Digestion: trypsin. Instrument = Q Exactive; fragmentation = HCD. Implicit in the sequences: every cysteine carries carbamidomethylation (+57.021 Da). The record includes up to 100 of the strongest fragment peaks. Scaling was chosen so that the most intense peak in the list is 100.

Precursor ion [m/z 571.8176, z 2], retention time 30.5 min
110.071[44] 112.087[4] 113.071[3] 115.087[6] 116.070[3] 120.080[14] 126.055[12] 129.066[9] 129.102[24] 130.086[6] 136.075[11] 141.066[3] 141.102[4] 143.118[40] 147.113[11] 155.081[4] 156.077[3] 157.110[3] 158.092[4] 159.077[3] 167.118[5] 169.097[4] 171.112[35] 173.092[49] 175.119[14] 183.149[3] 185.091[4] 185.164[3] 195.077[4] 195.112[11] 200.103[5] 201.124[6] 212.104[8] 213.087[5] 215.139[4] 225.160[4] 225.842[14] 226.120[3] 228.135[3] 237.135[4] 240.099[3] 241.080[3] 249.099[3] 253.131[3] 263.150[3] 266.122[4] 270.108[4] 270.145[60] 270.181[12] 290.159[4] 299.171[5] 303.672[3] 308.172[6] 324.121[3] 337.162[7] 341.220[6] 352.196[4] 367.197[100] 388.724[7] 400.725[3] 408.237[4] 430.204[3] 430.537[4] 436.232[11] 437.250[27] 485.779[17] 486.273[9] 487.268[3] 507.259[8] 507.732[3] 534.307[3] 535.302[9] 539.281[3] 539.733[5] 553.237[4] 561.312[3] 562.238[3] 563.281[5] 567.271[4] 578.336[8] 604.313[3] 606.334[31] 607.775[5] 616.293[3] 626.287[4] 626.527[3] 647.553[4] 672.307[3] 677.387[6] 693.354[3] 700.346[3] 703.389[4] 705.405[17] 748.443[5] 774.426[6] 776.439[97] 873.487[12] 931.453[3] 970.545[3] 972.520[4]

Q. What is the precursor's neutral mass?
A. The neutral mass is 1141.621 Da, from (m/z − 1.00728) × 2.

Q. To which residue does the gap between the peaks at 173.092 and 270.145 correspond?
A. That is a gap of 97.053, so it matches proline (P) (residue mass 97.053).

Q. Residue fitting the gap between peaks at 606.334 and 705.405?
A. With a residue mass of 99.068, valine (V) matches the gap of 99.071.

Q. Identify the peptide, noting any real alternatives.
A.
#1 AVVAQHVAPPPG, probability 0.99

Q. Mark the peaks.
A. H immonium = 110.071, int(AP-CO) = 141.102, a2+ = 143.118, y2-H2O+ = 155.081, int(PP-CO) = 167.118, int(AP) = 169.097, b2+ = 171.112, y2+ = 173.092, int(PP) = 195.112, int(AQ) = 200.103, int(HV) = 237.135, int(QH) = 266.122, y3+ = 270.145, b3+ = 270.181, int(VAQ) = 299.171, b6++ = 303.672, int(HVA) = 308.172, int(AQH) = 337.162, b4+ = 341.220, y4+ = 367.197, b8++ = 388.724, int(VAQH) = 436.232, b9++ = 437.250, b10++ = 485.779, b11++ = 534.307, a6+ = 578.336, b6+ = 606.334, b7+ = 705.405, a8+ = 748.443, b8+ = 776.439, b9+ = 873.487, b10+ = 970.545, y10+ = 972.520

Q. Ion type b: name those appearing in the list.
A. b2, b3, b4, b6, b7, b8, b9, b10 and b11.

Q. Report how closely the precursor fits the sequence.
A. Error -3.3 ppm vs. calculated m/z 571.8195.

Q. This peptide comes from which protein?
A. AT-rich interactive domain-containing protein 2 (ARID2, Q68CP9), residues 503 to 514.

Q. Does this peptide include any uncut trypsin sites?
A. No.